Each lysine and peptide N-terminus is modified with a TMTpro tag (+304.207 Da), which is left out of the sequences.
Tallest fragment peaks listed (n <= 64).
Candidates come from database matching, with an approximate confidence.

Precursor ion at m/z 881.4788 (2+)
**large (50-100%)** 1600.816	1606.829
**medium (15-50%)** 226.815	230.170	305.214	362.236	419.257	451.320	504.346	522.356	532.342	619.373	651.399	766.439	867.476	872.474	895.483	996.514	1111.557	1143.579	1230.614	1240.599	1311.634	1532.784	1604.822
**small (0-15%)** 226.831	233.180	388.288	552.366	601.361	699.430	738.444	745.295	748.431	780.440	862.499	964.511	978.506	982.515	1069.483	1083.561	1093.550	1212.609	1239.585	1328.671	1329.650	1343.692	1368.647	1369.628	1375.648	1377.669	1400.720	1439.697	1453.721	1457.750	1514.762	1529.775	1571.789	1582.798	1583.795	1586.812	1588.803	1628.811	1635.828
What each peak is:
  451.320 y1
  522.356 y2
  651.399 y3
  780.440 y4
  867.476 y5
  996.514 y6
  1143.579 y7
  1230.614 y8
  1343.692 y9
  1400.720 y10
  362.236 b1
  419.257 b2
  532.342 b3
  619.373 b4
  766.439 b5
  895.483 b6
  982.515 b7
  1111.557 b8
  1240.599 b9
  1311.634 b10
  978.506 y6-H2O
  1212.609 y8-H2O
  601.361 b4-H2O
  748.431 b5-H2O
  964.511 b7-H2O
  1093.550 b8-H2O
  504.346 a3
  738.444 a5
  1083.561 a8
  872.474 parent-H2O^2
  305.214 intact tag
What it could be:
1. GGISFESEEAK, probability 0.99
Modified residues: only the fixed ones
Formula: C65[13C]14H126N14[15N]4O26
Monoisotopic mass: 1760.9442 Da
Share of listed intensity explained: 58%
Bonds covered: 10 of 10
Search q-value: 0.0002
Precursor neutral mass: 1760.943 Da
Order not shown by the fragments: none

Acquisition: The protease used was trypsin. Acquired on Orbitrap Fusion Lumos.